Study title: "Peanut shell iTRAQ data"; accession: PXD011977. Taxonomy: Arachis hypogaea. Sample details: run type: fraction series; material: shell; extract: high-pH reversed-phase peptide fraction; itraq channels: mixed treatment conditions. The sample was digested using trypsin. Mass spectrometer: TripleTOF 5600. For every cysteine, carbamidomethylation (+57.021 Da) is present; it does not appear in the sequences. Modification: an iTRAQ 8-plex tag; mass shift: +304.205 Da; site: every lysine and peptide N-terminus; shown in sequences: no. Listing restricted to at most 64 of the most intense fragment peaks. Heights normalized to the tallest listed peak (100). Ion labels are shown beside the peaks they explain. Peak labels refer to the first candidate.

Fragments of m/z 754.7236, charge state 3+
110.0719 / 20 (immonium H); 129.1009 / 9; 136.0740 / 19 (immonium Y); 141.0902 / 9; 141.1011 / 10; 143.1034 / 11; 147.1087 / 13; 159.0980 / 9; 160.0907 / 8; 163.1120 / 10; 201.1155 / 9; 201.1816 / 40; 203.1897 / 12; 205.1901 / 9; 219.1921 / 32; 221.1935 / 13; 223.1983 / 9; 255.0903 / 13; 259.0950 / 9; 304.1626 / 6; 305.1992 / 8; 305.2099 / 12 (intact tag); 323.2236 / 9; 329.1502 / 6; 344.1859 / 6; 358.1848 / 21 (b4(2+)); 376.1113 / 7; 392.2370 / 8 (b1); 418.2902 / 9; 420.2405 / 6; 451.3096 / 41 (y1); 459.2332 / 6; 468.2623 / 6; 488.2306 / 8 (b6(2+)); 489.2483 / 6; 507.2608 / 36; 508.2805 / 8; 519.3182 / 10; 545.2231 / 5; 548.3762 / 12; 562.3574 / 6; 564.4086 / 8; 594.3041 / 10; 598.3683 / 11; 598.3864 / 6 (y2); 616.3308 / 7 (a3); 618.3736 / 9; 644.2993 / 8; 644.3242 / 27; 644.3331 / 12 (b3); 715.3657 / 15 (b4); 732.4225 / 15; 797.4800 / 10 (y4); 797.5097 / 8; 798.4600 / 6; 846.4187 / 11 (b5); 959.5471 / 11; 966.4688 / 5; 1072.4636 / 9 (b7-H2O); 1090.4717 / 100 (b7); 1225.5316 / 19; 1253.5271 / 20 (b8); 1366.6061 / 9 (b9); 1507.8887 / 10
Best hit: SDHAMEDYLVAQFK
Conf.: 99%
Not ruled out: n/a
Calculated monoisotopic mass: 2261.1612 Da | Explained intensity: 38% | Cleavages seen: 11 of 13 | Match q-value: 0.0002 | Order not fixed by the main ion series: D2-H3, A11-Q12